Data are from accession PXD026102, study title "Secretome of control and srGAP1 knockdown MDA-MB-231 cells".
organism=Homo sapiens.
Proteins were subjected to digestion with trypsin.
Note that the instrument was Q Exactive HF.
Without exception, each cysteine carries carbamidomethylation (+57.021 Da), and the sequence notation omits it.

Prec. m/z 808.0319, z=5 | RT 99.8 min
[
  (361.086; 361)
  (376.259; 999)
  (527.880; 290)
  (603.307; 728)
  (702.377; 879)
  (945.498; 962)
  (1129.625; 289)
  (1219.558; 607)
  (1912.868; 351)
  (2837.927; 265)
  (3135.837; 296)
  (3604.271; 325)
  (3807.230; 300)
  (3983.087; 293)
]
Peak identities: 945.498: y_9 | 702.377: y_6 | 603.307: y_5 | 1219.558: b_10 | 1129.625: y_11
Top hit: LYHLYEVGEDPVLSQPVTVNLEAVLQALGSVVAVEER
Posterior probability: 0.60
Other contenders: none
Measured neutral mass: 4035.123 Da